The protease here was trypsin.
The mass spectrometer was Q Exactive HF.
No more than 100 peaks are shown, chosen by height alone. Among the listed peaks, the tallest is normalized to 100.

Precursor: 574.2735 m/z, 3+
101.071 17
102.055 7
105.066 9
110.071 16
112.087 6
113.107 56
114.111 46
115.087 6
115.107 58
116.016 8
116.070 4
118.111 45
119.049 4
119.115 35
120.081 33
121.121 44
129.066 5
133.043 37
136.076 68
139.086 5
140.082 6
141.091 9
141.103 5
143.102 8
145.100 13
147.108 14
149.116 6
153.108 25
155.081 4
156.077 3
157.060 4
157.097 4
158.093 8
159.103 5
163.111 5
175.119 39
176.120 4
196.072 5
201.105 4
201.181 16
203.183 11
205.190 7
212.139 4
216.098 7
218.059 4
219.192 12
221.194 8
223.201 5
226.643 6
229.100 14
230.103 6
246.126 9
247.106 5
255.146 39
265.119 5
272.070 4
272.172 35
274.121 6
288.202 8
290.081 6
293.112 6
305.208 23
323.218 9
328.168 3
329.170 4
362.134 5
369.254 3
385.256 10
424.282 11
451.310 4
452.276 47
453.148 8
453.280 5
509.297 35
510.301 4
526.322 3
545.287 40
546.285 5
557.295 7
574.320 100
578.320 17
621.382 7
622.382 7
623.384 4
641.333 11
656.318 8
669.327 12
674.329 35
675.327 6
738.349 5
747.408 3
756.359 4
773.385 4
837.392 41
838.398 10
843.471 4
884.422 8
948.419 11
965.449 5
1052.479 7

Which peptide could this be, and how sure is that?
  [iTRAQ8plex]-FGC[Carbamidomethyl]SQYEC[Carbamidomethyl]LPR (confidence 0.99)

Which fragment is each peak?
101.071,Q immonium
102.055,E immonium
112.087,R-NH3 immonium
113.107,reporter
114.111,reporter
115.107,reporter
118.111,reporter
119.115,reporter
121.121,reporter
133.043,C(cam) immonium
136.076,Y immonium
158.093,y1-NH3
175.119,y1
176.120,y1 M+1
216.098,internal SQ
218.059,internal GC[Carbamidomethyl]
246.126,internal C[Carbamidomethyl]L-CO
255.146,y2-NH3
265.119,internal YE-CO
272.070,internal EC[Carbamidomethyl]-H2O
272.172,y2
274.121,internal C[Carbamidomethyl]L
290.081,internal EC[Carbamidomethyl]
293.112,internal YE
385.256,y3
424.282,a1
452.276,b1
453.280,b1 M+1
509.297,b2
510.301,b2 M+1
545.287,y4
546.285,y4 M+1
641.333,a3
656.318,y5-H2O
669.327,b3
674.329,y5
675.327,y5 M+1
738.349,b4-H2O
756.359,b4
837.392,y6
838.398,y6 M+1
884.422,b5
948.419,y7-NH3
965.449,y7
1052.479,y8

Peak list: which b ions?
b1, b2, b3, b4 and b5.

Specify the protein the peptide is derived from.
Reversion-inducing cysteine-rich protein with Kazal motifs (A0A8C2PBG7), residues 702 to 712 (shared; other genes: 3).

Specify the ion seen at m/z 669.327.
The identity of the m/z 669.327 peak is b3: the first 3 residues (FGC), charge 1+.